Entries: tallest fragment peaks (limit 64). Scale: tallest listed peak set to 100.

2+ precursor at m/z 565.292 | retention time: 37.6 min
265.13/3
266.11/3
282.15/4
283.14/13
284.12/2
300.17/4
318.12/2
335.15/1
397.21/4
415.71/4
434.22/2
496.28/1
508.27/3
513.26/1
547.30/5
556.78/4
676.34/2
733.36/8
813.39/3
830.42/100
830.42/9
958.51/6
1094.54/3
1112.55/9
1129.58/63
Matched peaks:
* 335.15 = y2
* 434.22 = y3
* 547.30 = y4
* 676.34 = y5
* 733.36 = y6
* 830.42 = y7
* 415.71 = y7++
* 958.51 = y8
* 508.27 = y9++
* 300.17 = b3
* 318.12 = y2-NH3
* 813.39 = y7-NH3
* 282.15 = b3-H2O
* 283.14 = b3-NH3
* 556.78 = parent-NH3++
* 1129.58 = parent
* 266.11 = int(PGE-H2O)
* 284.12 = int(PGE)
* 496.28 = int(PGEIV)
Possible identities:
#1 NGKPGEIVC(+57.02)R 0.99
Formula: C46H80N16O15S
Calculated monoisotopic mass: 1128.5710 Da
Intensity explained: 54%
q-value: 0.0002
Protein: TonB-dependent outer membrane receptor ChvT (chvT, A0A0H3CCA6)
Protein positions: 551-560
Peptide ends: one end was not made by the enzyme

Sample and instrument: This sample is of Caulobacter vibrioides NA1000 origin. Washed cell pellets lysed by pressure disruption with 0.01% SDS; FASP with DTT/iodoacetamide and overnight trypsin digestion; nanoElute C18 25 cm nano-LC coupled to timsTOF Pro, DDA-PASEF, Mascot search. Conditions of this sample: strain: NA1000; material: whole cells. The sample was digested using trypsin. For these measurements the instrument was timsTOF Pro.